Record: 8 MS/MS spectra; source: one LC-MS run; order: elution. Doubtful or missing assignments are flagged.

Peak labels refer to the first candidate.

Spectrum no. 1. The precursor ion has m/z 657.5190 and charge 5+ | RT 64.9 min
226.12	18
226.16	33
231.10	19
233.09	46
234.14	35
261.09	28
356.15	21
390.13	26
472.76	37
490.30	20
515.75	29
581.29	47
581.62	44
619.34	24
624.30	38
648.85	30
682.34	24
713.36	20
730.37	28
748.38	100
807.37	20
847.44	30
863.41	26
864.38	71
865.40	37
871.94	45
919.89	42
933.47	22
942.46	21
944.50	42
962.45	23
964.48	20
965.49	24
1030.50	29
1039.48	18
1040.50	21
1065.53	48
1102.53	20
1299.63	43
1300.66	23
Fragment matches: y4 (490.30) | y5 (619.34) | y6 (748.38) | y7 (847.44) | y8 (944.50) | y8(2+) (472.76) | y11 (1299.63) | y16(2+) (942.46) | b2 (261.09) | b3 (390.13) | b9 (1102.53) | y6-H2O (730.37) | y16-H2O(2+) (933.47) | b16-NH3(2+) (919.89) | a2 (233.09) | internal PK (226.16) | internal ET (231.10) | internal PEE (356.15) | internal PKPEE (581.29)
Sequence: MEEINLKDEPAEEETPKPEEPVEETNKK with an M+1 precursor - highly likely
Backbone bonds with an ion: 10 of 27; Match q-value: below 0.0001

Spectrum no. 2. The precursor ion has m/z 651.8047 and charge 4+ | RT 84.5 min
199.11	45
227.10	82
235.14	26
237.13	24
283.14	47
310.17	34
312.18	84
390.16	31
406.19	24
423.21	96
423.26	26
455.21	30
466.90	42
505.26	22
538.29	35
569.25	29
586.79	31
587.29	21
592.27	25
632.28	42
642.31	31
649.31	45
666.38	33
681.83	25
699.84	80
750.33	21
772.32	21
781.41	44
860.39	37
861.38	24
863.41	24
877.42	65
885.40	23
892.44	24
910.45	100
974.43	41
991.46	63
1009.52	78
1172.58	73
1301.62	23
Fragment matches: y2 (312.18) | y6 (772.32) | y7 (885.40) | a2 (283.14)
Sequence: FYEDTVNKENVIEHLEDTDHR with an M+1 precursor - less likely / FYEDTVN(+0.98)KENVIEHLEDTDHR - less likely

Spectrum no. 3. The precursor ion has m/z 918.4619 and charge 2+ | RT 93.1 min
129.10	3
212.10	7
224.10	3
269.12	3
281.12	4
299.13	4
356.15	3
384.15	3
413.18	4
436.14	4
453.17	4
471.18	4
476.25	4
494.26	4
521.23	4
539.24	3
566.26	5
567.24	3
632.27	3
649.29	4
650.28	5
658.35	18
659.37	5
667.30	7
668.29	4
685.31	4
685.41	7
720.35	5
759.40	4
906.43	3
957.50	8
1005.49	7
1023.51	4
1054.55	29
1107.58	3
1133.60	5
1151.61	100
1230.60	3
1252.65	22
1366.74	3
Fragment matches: y5 (658.35) | y6 (759.40) | y8 (957.50) | y9 (1054.55) | y10 (1151.61) | y11 (1252.65) | b5 (471.18) | b7 (685.31) | y1-H2O (129.10) | y10-H2O (1133.60) | b5-H2O (453.17) | b6-H2O (566.26) | b6-NH3 (567.24) | b7-H2O (667.30) | b7-NH3 (668.29) | internal P(+15.99)NA (299.13) | internal GP(+15.99)NA (356.15) | internal PEW (413.18) | internal PPPTT (494.26)
Sequence: DGP(+15.99)NALTPPPTTPEWVK - less likely

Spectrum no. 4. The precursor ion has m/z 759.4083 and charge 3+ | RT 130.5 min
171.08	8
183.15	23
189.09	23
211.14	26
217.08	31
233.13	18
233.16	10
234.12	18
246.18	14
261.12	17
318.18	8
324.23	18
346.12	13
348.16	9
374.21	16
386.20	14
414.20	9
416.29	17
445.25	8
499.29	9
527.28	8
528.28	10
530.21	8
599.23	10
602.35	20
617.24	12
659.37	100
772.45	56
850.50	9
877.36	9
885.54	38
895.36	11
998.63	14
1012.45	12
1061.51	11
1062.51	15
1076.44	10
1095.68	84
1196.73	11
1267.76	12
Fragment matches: y2 (246.18) | y4 (416.29) | y6 (602.35) | y7 (659.37) | y8 (772.45) | y9 (885.54) | y10 (998.63) | y11 (1095.68) | y12 (1196.73) | y13 (1267.76) | b2 (217.08) | b3 (346.12) | b8 (895.36) | b5-H2O (530.21) | b6-H2O (617.24) | b8-H2O (877.36) | a2 (189.09) | internal PL-CO (183.15) | internal PL (211.14) | internal PY-CO (233.13) | internal PY (261.12) | internal PLL (324.23) | internal SPY (348.16) | internal PYL (374.21) | internal PYLA (445.25)
Sequence: SEETTSPYLATPLLLGGEGIVK with an M+1 precursor - almost certain
Backbone bonds with an ion: 13 of 21; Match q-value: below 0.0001

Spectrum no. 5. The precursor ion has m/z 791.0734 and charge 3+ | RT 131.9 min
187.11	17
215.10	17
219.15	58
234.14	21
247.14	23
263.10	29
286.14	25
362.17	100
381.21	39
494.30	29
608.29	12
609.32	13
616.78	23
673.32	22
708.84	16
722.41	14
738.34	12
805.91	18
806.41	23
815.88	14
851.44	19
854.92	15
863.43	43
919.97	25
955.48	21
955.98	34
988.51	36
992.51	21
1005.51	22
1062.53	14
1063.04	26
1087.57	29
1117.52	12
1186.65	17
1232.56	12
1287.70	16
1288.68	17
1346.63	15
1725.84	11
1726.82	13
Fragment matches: y2 (234.14) | y3 (381.21) | y4 (494.30) | y5 (609.32) | y6 (722.41) | y8 (988.51) | y9 (1087.57) | y10 (1186.65) | y11 (1287.70) | y14(2+) (805.91) | y15 (1725.84) | y15(2+) (863.43) | y16(2+) (919.97) | y17(2+) (955.48) | y19(2+) (1062.53) | b2 (247.14) | b3 (362.17) | y15-NH3(2+) (854.92) | a2 (219.15) | internal DV-CO (187.11) | internal DV (215.10) | internal FD (263.10) | internal DVA (286.14) | y14(2+) iso1 (806.41) | y17(2+) iso1 (955.98) | y19(2+) iso1 (1063.04)
Sequence: VFDVALN(+0.98)GEHTVVHELDIFSK with an M+1 precursor - highly likely
Backbone bonds with an ion: 15 of 20

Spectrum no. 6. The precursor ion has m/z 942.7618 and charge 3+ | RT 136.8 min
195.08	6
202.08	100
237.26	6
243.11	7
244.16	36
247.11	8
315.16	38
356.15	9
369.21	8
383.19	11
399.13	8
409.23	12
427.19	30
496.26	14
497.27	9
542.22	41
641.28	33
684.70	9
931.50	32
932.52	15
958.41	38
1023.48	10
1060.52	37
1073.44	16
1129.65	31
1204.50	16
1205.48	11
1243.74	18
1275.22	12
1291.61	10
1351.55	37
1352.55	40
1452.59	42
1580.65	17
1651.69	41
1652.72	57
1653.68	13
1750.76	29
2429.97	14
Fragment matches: y3 (409.23) | y4 (496.26) | y8 (958.41) | y9 (1073.44) | y11 (1351.55) | y12 (1452.59) | y13 (1580.65) | y14 (1651.69) | y15 (1750.76) | b2 (202.08) | b3 (315.16) | y7-H2O(2+) (427.19) | y11 iso1 (1352.55)
Sequence: SNIVDSC(+57.02)LSVVAQTFMDSC(+57.02)SQSPHR with an M+1 precursor - almost certain
Backbone bonds with an ion: 11 of 24; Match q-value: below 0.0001

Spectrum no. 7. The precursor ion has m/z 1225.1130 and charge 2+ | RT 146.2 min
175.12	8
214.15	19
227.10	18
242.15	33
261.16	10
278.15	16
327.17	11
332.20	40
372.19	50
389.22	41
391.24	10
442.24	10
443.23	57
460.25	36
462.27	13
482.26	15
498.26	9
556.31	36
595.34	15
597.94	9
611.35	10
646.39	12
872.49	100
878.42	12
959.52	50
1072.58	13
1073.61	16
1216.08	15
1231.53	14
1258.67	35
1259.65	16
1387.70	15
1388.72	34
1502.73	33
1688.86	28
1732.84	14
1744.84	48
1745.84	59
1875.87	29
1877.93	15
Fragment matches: y2 (278.15) | y3 (391.24) | y4 (462.27) | y6 (646.39) | y8 (872.49) | y9 (959.52) | y12 (1258.67) | y13 (1387.70) | y14 (1502.73) | y17 (1744.84) | y18 (1875.87) | b2 (242.15) | b3 (389.22) | b4 (460.25) | b3-NH3 (372.19) | b4-H2O (442.24) | b4-NH3 (443.23) | b5-NH3 (556.31) | a2 (214.15) | p-NH3(2+) (1216.08) | internal PE (227.10) | internal LF (261.16) | internal LFA (332.20) | internal PELAA (482.26) | internal PELAAI (595.34) | y13 iso1 (1388.72) | y17 iso1 (1745.84)
Sequence: QLFALMGNADEGELSPELAAIMK with an M+1 precursor - almost certain
Backbone bonds with an ion: 14 of 22; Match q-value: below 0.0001

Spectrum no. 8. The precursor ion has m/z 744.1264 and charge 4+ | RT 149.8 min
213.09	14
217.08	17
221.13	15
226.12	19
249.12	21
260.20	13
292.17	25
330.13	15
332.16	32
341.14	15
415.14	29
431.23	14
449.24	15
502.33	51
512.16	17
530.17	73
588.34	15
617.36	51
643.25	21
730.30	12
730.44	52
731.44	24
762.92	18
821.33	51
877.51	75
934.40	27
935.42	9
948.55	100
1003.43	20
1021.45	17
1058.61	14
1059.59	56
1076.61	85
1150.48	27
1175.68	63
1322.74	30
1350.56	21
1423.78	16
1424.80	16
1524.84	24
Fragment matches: y2 (260.20) | y4 (502.33) | y5 (617.36) | y6 (730.44) | y7 (877.51) | y8 (948.55) | y9 (1076.61) | y10 (1175.68) | y10(2+) (588.34) | y11 (1322.74) | y12 (1423.78) | y13 (1524.84) | y13(2+) (762.92) | b2 (292.17) | b7 (821.33) | b8 (934.40) | b9 (1021.45) | b10 (1150.48) | b12 (1350.56) | y9-H2O (1058.61) | y9-NH3 (1059.59) | b9-H2O (1003.43) | internal PD (213.09) | internal SE (217.08) | internal TF-CO (221.13) | internal TF (249.12) | internal EEA (330.13) | internal PDSD (415.14) | internal VTTF (449.24) | internal PDSDD (530.17) | internal PDSDDL (643.25)
Sequence: YKPDSDDLSEEAVTTFVQAFLDGK(+57.02)LK - more likely than not

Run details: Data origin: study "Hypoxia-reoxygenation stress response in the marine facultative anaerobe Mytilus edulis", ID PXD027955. The sample was prepared from Mytilus edulis. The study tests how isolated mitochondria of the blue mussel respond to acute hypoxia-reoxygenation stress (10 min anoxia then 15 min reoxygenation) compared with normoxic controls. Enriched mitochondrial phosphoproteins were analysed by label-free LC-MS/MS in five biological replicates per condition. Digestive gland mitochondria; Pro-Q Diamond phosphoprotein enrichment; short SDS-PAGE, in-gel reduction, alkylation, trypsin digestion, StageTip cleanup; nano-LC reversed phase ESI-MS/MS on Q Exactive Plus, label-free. Sample details: material: digestive gland mitochondria; extract: phosphoprotein enrichment; treatment: hypoxia-reoxygenation (10 min anoxia, 15 min reoxygenation). Protease for the digest: trypsin.